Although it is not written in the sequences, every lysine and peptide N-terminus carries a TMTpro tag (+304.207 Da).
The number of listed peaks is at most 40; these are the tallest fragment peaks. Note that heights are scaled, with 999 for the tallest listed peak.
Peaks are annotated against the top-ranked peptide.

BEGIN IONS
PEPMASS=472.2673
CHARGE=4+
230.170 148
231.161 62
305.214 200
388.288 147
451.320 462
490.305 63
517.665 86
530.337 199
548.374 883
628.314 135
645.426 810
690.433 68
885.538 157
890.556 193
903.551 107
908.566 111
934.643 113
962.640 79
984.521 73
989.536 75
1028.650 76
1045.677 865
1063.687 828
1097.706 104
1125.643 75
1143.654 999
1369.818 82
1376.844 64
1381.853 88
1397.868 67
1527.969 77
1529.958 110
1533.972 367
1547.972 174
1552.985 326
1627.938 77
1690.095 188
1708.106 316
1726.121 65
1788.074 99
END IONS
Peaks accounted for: 451.320 (y1+); 548.374 (y2+); 645.426 (y3+); 231.161 (b1++); 628.314 (b2+); 530.337 (b2-H3PO4+); 962.640 (b3-H3PO4+); 1143.654 (b4-H3PO4+); 305.214 (whole tag)
Best hit: RS[Phospho]KT[Phospho]PPK
Confidence: 0.99
Elemental formula: C59[13C]21H141N15[15N]6O25P2; Calculated mass: 1885.0409 Da; Error: -0.4 ppm; Explained intensity: 42%; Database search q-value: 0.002; Protein match: Serine/arginine-rich splicing factor 11 (SRSF11, Q05519); Species: Homo sapiens; Observed mass: 1885.040 Da; Residues whose order the peaks leave open: K3-T4

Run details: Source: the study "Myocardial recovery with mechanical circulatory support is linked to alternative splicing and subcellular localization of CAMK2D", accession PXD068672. Source species: Homo sapiens. Experimental condition: material: left ventricular myocardium. The digesting enzyme was trypsin. The spectra were recorded on Q Exactive HF-X. Multiply charged fragments may be listed at their singly charged m/z, since the data were charge-deconvoluted.